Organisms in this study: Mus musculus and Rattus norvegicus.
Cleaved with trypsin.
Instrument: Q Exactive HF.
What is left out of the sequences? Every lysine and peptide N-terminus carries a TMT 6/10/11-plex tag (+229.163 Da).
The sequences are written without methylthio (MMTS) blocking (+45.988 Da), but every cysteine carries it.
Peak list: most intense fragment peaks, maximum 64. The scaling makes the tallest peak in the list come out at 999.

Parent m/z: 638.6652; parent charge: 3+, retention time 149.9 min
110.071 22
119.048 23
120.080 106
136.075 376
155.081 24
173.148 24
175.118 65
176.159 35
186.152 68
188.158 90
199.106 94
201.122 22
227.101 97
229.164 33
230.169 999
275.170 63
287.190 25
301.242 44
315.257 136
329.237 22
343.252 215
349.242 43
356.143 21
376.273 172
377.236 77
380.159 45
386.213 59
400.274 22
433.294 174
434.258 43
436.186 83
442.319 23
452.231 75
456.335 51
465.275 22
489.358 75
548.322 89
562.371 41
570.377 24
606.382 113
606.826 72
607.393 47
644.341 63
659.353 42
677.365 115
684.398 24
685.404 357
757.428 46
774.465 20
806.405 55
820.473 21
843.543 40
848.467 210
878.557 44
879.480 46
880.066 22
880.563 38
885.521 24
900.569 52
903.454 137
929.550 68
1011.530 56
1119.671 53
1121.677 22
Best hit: IINDYYPEEDGK
How sure: 0.99
Observed mass: 1912.974 Da
Peak identities:
Y immonium: 136.075
int. PE-CO: 199.106
int. PE: 227.101
whole tag: 230.169
a1: 315.257
b1: 343.252
int. PEE: 356.143
y1: 376.273
y2: 433.294
y6(2+): 452.231
b2: 456.335
y3: 548.322
b3: 570.377
y4-H2O: 659.353
y4: 677.365
b4: 685.404
y5: 806.405
a5: 820.473
b5: 848.467
y6: 903.454
b6: 1011.530